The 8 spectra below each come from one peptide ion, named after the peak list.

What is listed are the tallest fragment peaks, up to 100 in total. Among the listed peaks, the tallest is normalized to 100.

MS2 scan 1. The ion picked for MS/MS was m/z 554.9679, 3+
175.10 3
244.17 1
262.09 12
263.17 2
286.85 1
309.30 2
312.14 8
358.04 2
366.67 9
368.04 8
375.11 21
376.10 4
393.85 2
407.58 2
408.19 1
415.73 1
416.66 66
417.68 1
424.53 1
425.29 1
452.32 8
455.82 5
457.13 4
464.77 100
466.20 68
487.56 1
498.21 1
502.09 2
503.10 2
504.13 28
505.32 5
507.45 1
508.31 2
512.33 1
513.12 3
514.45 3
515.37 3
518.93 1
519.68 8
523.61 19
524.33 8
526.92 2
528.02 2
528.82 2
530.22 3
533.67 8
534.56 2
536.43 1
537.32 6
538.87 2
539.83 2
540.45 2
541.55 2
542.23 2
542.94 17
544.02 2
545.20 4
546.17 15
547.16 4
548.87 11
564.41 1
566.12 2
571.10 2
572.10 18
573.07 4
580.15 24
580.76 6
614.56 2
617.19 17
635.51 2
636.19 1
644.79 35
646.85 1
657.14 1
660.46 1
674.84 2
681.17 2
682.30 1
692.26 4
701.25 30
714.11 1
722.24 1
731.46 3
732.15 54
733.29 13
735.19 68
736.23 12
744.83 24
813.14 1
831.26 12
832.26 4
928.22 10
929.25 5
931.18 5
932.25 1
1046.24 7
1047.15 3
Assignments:
ion	m/z
y2	262.09
y3	375.11
y4	504.13
y5	617.19
y6	732.15
y6^2+	366.67
y7	831.26
y8	928.22
y8^2+	464.77
y9^2+	546.17
b2	457.13
b3	572.10
b4	735.19
b6^2+	466.20
b7^2+	523.61
b8^2+	580.15
b9^2+	644.79
b10^2+	701.25
b11^2+	744.83
b10-H2O^2+	692.26
y7^2+ or b5^2+	416.66
prec-H2O^3+	548.87
y3 isotope	376.10
y4 isotope	505.32
b3 isotope	573.07
y6 isotope	733.29
b4 isotope	736.23
y8 isotope	929.25
Call: [TMT6plex]-NIDYPVDLEISR
Confidence in the match: 0.99
Species: Mus musculus
Residues whose order the peaks leave open: N1-I2

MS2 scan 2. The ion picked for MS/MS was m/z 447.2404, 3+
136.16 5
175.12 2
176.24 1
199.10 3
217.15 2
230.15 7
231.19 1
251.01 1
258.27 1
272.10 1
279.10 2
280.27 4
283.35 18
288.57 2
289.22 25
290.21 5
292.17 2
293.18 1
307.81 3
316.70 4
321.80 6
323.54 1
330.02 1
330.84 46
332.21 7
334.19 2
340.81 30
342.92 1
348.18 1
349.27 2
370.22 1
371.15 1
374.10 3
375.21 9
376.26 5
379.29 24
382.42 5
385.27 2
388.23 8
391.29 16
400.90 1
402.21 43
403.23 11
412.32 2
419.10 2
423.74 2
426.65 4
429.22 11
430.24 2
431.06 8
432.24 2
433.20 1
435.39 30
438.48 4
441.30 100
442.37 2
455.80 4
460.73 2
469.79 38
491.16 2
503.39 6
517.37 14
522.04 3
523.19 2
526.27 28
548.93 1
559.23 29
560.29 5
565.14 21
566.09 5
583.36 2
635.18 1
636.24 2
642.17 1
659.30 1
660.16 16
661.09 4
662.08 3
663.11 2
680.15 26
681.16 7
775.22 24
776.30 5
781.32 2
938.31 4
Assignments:
ion	m/z
y2	289.22
y3	402.21
y4	565.14
y4^2+	283.35
y5	680.15
y5^2+	340.81
y6^2+	391.29
b3	559.23
b4	660.16
b4^2+	330.84
b5	775.22
b5^2+	388.23
b6	938.31
b6^2+	469.79
b7^2+	526.27
b5-H2O^2+	379.29
b7-H2O^2+	517.37
prec-H2O^3+	441.30
y3 isotope	403.23
b3 isotope	560.29
y4 isotope	566.09
b4 isotope	661.09
y5 isotope	681.16
b5 isotope	776.30
Call: [TMT6plex]-TDLTDYLNR
Confidence in the match: 0.99
Species: Mus musculus
Residues whose order the peaks leave open: T1-L3, N8-R9

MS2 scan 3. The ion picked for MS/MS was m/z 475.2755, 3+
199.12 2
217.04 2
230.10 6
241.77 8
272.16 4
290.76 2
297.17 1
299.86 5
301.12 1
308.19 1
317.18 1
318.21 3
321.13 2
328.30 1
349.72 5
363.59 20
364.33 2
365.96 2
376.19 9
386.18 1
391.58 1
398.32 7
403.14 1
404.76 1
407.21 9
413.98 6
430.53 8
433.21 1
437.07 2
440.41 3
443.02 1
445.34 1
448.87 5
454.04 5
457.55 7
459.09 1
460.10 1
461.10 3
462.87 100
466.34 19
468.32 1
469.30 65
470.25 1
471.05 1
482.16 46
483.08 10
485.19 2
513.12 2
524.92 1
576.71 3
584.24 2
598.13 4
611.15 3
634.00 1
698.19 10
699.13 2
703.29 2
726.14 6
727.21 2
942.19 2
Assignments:
ion	m/z
y2	272.16
y4	482.16
y4^2+	241.77
y5	611.15
y6	698.19
y6^2+	349.72
b3	485.19
b4	598.13
b5	726.14
b5^2+	363.59
b6^2+	407.21
b9^2+	576.71
b7-H2O^2+	462.87
prec-H2O^3+	469.30
y4 isotope	483.08
y6 isotope	699.13
b5 isotope	727.21
Call: [TMT6plex]-APSLQSEPLPR
Confidence in the match: 0.99
Species: Mus musculus
Residues whose order the peaks leave open: A1-S3, P8-L9, P10-R11

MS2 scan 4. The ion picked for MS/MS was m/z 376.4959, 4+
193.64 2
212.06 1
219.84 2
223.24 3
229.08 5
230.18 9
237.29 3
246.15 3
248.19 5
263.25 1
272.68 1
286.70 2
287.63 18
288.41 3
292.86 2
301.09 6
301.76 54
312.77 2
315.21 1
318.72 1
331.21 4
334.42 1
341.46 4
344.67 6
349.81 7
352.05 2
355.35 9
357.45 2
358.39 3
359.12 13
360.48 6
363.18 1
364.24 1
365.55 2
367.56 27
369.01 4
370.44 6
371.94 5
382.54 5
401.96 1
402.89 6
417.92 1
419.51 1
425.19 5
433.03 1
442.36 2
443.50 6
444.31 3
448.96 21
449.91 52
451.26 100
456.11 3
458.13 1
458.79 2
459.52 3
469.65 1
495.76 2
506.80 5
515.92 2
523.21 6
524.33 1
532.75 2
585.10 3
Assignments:
ion	m/z
y4^2+	451.26
b3^2+	301.76
y1-NH3	359.12
y2^2+ or y6-H2O^3+	367.56
Call: [TMT6plex]-RSEPAK[TMT6plex]K[TMT6plex]
Confidence in the match: 0.90
Species: Mus musculus
Residues whose order the peaks leave open: R1-E3, P4-K7

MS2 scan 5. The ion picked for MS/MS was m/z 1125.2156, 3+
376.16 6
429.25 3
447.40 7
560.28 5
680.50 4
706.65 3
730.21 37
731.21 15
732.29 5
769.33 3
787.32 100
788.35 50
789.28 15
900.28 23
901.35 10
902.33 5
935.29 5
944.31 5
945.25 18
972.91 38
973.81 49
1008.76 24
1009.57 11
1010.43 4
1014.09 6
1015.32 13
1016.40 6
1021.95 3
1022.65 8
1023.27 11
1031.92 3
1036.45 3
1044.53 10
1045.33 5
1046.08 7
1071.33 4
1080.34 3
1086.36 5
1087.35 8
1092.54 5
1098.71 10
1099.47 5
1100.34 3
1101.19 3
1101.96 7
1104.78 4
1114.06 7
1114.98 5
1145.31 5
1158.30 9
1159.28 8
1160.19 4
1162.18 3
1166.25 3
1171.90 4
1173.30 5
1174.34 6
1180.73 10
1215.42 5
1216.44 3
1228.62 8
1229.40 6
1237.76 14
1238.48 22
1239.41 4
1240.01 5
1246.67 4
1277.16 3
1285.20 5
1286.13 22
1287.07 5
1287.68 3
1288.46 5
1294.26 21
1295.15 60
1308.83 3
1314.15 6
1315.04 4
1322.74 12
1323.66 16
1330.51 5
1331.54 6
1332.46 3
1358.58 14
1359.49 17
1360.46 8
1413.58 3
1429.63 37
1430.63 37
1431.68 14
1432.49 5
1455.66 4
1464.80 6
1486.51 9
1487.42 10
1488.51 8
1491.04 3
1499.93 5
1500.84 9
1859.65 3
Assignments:
ion	m/z
y1	376.16
y5	787.32
y7	1015.32
y8	1086.36
y9	1215.42
y10	1330.51
y14^2+	944.31
y15^2+	972.91
y16^2+	1008.76
b3	560.28
b9	1044.53
b10	1173.30
b12	1358.58
b13	1429.63
b14	1486.51
b18^2+	1022.65
y4 or b5	730.21
y6 or b7	900.28
b22-H2O^2+ or y21-H2O^2+	1228.62
y21^2+ or b22^2+	1237.76
y22^2+ or b23^2+	1294.26
y23^2+ or b24^2+	1322.74
y5 isotope	788.35
y7 isotope	1016.40
b9 isotope	1045.33
y9 isotope	1216.44
b13 isotope	1430.63
Call: [TMT6plex]-AQMGIGLGSENAAGPC[Carbamidomethyl]NWDEADIGPWAK[TMT6plex]
Confidence in the match: 0.99
Species: Mus musculus
Residues whose order the peaks leave open: A1-M3, G4-S9, N11-A12, P15-W18, D22-I23, G24-A27

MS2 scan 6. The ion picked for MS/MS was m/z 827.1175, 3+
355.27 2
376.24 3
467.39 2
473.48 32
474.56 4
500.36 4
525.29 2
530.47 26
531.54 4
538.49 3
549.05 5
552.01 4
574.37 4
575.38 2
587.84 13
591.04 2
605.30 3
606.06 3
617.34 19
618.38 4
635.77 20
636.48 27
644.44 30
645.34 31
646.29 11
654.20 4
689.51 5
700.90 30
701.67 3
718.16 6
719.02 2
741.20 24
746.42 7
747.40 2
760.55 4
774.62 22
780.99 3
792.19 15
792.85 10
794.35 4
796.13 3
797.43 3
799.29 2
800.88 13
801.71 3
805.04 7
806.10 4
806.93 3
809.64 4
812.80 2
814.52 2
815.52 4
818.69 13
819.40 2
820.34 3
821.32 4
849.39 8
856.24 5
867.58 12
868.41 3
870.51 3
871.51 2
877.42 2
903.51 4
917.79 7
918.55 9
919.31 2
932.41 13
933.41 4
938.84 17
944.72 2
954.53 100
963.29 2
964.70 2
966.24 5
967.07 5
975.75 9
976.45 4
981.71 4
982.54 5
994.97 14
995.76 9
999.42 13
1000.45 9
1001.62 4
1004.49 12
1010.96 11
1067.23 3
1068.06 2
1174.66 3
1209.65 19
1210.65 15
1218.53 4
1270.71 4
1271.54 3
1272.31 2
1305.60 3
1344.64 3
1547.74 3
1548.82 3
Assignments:
ion	m/z
y1	376.24
y2	473.48
y3	530.47
y4	617.34
y5	746.42
y6	932.41
y10	1270.71
y10^2+	635.77
y12^2+	741.20
b3	574.37
b4	645.34
b6	870.51
b7	999.42
b9	1209.65
b13	1547.74
b13^2+	774.62
b14^2+	867.58
b16^2+	975.75
b17^2+	1004.49
b17-H2O^2+	994.97
y2 isotope	474.56
y3 isotope	531.54
y4 isotope	618.38
b4 isotope	646.29
y5 isotope	747.40
y6 isotope	933.41
b7 isotope	1000.45
b9 isotope	1210.65
y10 isotope	1271.54
Call: [TMT6plex]-SAWAPQEPLPAGLWESGPK[TMT6plex]
Confidence in the match: 0.99
Species: Mus musculus
Residues whose order the peaks leave open: S1-W3, P5-Q6, P8-L9, P10-L13

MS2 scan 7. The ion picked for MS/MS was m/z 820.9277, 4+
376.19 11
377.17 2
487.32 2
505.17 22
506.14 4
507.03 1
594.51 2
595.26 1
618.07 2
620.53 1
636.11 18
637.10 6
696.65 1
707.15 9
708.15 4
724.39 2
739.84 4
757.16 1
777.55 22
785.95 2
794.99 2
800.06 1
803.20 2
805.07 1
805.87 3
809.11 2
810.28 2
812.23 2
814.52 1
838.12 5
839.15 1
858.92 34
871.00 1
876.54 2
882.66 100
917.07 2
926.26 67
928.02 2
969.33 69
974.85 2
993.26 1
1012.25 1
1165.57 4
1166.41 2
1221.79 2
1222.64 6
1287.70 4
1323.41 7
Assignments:
ion	m/z
y1	376.19
y2	505.17
y3	636.11
y4	707.15
y5	838.12
b18^2+	1165.57
b18^3+	777.55
b20^2+	1287.70
b20^3+	858.92
b21^3+	882.66
b22^3+	926.26
b23^3+ or b6-NH3	969.33
y1 isotope	377.17
y2 isotope	506.14
y3 isotope	637.10
y4 isotope	708.15
y5 isotope	839.15
Call: [TMT6plex]-RREDSLSDSSQQLQVEELLMAMEK[TMT6plex]
Confidence in the match: 0.99
Species: Mus musculus
Residues whose order the peaks leave open: R1-L18

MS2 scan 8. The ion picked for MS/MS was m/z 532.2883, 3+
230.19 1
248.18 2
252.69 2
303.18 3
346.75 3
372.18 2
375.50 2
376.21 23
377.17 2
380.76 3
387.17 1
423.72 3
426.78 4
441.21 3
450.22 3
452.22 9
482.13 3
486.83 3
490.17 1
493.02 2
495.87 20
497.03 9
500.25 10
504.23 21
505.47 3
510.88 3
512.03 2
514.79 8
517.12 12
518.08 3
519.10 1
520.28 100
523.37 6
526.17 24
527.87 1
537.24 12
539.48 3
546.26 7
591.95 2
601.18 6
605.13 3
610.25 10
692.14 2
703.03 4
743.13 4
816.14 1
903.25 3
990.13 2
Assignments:
ion	m/z
y1	376.21
y2	504.23
y3	605.13
y3^2+	303.18
y4	692.14
y4^2+	346.75
y5^2+	426.78
b3	517.12
b5	743.13
b6	903.25
b6^2+	452.22
b7	990.13
b7^2+	495.87
b8^2+	546.26
b9^2+	610.25
b8-H2O^2+	537.24
b9-H2O^2+	601.18
prec-H2O^3+	526.17
y1 isotope	377.17
b3 isotope	518.08
Call: [TMT6plex]-SSLPEC[Carbamidomethyl]STQK[TMT6plex]
Confidence in the match: 0.99
Species: Mus musculus
Residues whose order the peaks leave open: S1-L3, P4-E5

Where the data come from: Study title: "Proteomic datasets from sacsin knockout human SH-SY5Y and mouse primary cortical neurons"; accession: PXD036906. Sample species: Mus musculus. Digestion enzyme: trypsin. Ions fragmented via CID. The fragment scans are low resolution (about ±0.5 m/z).